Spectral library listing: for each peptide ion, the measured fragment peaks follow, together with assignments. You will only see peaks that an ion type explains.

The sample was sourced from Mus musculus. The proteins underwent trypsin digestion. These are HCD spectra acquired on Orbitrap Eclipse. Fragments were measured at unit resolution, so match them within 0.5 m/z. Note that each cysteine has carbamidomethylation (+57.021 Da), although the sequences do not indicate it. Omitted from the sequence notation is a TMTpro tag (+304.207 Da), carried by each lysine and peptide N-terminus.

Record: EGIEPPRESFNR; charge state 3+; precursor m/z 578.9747
491.39 0.207 = b2
502.06 1.000 = y8^2
573.23 0.102 = precursor-18^3
604.57 0.173 = b3
605.42 0.077 = b3 isotope
652.56 0.108 = y5
705.61 0.062 = a4
733.54 0.270 = b4
888.63 0.063 = y7-17
985.65 0.137 = y8-17
986.60 0.098 = y8-17 isotope
1002.71 0.170 = y8
Assignment confidence: 99%

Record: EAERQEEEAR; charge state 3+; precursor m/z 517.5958
229.30 0.121 = y2-17
246.26 0.889 = y2
375.27 0.183 = y3
395.93 0.187 = b4^2
434.44 0.287 = b1
459.48 0.312 = y7^2
504.21 0.191 = y4
505.46 0.264 = b2
511.87 0.190 = precursor-18^3
524.65 0.181 = b6^2
559.49 0.392 = y9^2
589.01 0.290 = b7^2
615.38 0.086 = y5-18
633.38 0.128 = y5
634.45 0.179 = b3
653.51 1.000 = b8^2
744.38 0.134 = y6-17
761.48 0.183 = y6
Assignment confidence: 99%

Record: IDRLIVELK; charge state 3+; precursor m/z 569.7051
345.47 0.592 = b3^2
418.42 0.307 = b1
451.35 0.850 = y1
452.29 0.234 = y1 isotope
458.69 0.341 = b5^2
533.72 0.649 = b2
564.66 1.000 = y2
572.82 0.819 = b7^2
588.29 0.697 = y7^2
672.63 0.837 = b3-17
693.76 0.529 = y3
792.76 0.393 = y4
Assignment confidence: 98%

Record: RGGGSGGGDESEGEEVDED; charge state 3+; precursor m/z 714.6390
245.14 0.571 = y2-18
263.14 0.059 = y2
378.23 0.070 = y3
503.60 0.642 = b9^2
568.04 0.440 = b10^2
602.41 0.201 = b11-18^2
611.69 0.366 = b11^2
675.90 0.255 = b12^2
704.68 0.546 = b13^2
760.20 0.093 = b14-18^2 or b14-17^2
769.26 0.963 = b14^2
824.79 0.137 = b15-18^2 or b15-17^2
833.84 1.000 = b15^2
883.06 0.069 = b16^2
940.43 0.073 = b17^2
1005.65 0.087 = b9
Assignment confidence: 99%

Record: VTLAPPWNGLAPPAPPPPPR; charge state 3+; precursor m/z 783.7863
404.29 0.098 = b1
415.07 0.051 = y8^2
448.44 0.054 = y4-18
463.51 0.661 = y9^2
466.51 0.059 = y4
505.33 0.069 = b2
563.44 0.098 = y5
590.70 0.059 = a3
618.60 0.253 = b3
619.60 0.090 = b3 isotope
621.31 0.104 = b9^2
660.59 0.268 = y6
677.43 0.165 = b10^2
689.76 1.000 = b4
731.52 0.055 = y7
828.76 0.161 = y8
883.96 0.083 = b6
885.30 0.060 = b15-18^2
925.74 0.695 = y9
926.84 0.372 = y9 isotope
996.76 0.180 = y10
997.76 0.096 = y10 isotope
Assignment confidence: 99%